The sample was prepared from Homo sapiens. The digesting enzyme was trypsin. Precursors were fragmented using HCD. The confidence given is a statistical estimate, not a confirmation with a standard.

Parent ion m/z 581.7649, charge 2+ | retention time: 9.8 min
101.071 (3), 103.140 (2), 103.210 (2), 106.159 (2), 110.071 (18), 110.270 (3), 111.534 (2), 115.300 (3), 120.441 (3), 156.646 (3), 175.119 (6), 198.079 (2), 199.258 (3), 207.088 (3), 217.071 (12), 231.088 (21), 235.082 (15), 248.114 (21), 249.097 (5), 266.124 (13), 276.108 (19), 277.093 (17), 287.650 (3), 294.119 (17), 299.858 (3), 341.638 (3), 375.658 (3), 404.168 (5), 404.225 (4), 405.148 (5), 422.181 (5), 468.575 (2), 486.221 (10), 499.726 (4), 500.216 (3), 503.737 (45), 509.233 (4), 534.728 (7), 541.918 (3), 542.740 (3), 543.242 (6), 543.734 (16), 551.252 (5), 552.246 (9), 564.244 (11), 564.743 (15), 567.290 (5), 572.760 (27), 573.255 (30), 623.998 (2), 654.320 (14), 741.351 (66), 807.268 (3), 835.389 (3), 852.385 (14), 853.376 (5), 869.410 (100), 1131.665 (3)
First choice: (+42.01)-NHQSSYQTR (high)
Chemical formula: C47H71N17O18 | Calculated mass: 1161.5163 Da | Precursor error: -0.9 ppm | Intensity explained: 64%
Peak identities: [(175.119, "y1"), (404.225, "y3"), (567.290, "y4"), (654.320, "y5"), (741.351, "y6"), (869.410, "y7"), (503.737, "y8^2"), (294.119, "b2"), (422.181, "b3"), (852.385, "y7-NH3"), (276.108, "b2-H2O"), (277.093, "b2-NH3"), (404.168, "b3-H2O"), (405.148, "b3-NH3"), (266.124, "a2"), (572.760, "parent-H2O^2"), (573.255, "parent-NH3^2"), (101.071, "Imm-Q"), (110.071, "Imm-H")]